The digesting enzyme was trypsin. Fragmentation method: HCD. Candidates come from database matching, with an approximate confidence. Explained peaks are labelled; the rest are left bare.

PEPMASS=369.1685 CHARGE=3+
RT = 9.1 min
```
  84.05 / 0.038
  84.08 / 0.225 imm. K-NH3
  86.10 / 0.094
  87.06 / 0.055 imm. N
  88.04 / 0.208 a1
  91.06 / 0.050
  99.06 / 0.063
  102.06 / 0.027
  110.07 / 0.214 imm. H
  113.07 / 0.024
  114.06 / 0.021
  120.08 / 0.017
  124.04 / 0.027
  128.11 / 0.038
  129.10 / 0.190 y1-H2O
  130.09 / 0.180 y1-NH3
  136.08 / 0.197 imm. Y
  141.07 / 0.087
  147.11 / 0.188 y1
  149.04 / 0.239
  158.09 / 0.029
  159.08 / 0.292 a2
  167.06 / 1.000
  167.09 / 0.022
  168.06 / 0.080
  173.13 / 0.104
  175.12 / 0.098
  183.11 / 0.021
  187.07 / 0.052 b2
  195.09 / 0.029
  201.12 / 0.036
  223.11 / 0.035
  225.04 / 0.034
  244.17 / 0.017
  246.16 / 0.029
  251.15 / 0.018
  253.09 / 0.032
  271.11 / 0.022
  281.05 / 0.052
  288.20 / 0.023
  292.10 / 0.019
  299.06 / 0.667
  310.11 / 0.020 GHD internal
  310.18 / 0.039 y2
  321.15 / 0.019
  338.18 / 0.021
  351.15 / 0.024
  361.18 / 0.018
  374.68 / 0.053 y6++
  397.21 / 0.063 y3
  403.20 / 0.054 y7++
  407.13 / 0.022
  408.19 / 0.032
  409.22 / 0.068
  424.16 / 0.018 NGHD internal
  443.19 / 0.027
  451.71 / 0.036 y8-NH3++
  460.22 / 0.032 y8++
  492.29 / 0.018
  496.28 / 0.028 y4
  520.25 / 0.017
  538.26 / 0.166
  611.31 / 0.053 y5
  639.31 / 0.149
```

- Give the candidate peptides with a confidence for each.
  DANGHDVSYK
Match probability: 0.99

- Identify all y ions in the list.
  y1, y2, y3, y4, y5, y6, y7 and y8.

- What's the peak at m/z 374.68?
  The signal at m/z 374.68 corresponds to y6++, namely the last 6 residues (HDVSYK), charge 2+.

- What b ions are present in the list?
  b2.

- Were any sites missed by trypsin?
  None present.